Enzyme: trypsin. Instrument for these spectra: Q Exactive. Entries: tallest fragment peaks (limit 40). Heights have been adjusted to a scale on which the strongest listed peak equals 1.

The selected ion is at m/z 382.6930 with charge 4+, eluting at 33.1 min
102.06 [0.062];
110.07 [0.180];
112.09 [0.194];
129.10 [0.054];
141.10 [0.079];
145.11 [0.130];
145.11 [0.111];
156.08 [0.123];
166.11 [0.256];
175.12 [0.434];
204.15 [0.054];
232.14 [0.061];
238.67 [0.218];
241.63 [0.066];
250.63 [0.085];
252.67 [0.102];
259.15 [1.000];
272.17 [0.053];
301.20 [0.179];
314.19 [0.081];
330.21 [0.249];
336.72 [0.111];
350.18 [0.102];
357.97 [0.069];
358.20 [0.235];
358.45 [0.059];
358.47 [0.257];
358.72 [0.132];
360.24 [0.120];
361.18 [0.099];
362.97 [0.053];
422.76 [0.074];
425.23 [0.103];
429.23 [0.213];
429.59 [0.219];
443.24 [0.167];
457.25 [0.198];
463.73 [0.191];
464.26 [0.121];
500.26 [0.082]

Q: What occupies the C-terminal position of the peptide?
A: R = arginine.

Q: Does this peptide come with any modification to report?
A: Yes. Reportable: an iTRAQ 4-plex tag on the N-terminus, an iTRAQ 4-plex tag on K2 and phosphorylation on S6.

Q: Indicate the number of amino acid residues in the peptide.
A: 11 residues long.

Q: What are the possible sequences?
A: [iTRAQ4plex]-SK[iTRAQ4plex]PAGS[Phospho]DGERR [near certain, 99%]

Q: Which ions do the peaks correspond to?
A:
259.15: y4^2
175.12: y1
166.11: y2^2
358.20: precursor-98^4
457.25: b7-98^2
112.09: imm(R-17)
463.73: y9-98^2
301.20: b3^2
443.24: y3-17
145.11: whole tag
336.72: b4^2
252.67: b2^2
250.63: y4-17^2
500.26: y4-17
314.19: y2-17
102.06: imm(E)
232.14: b1
358.45: precursor-98^4 iso1
204.15: a1

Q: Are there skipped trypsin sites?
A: 1 left uncut: after R10.

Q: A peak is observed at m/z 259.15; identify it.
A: The ion y4^2 accounts for m/z 259.15: the last 4 residues (GERR), charge 2+.

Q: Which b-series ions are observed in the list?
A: b1, b2, b3 and b4.